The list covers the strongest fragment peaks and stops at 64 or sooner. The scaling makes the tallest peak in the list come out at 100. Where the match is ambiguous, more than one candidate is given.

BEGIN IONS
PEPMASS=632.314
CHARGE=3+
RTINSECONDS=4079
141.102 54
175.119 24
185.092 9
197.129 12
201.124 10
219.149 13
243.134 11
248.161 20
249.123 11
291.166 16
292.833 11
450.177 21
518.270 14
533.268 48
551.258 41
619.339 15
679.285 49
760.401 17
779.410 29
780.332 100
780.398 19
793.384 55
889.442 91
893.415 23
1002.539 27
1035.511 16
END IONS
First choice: K[Glutaryl]QFLEELLTTQC[Carbamidomethyl]DR
How sure: fairly confident
Competing matches: nothing close
Modified residues: glutarylation on K1 and carbamidomethylation on C12; Chemical formula: C81H131N21O29S; Calculated mass: 1893.9142 Da; Intensity explained: 42%; Cleavages seen: 6 of 13; Measured neutral mass: 1893.920 Da
Ion assignments:
780.332,y6
889.442,b6
679.285,y5
175.119,y1
893.415,y7
450.177,y3
243.134,internal LE

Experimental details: The sample originates from Mus musculus. Sample conditions: material: soleus muscle fiber sarcoplasm, laser-microdissected; extract: tryptic digest. Proteins were proteolysed with trypsin. Acquisition instrument: Q Exactive.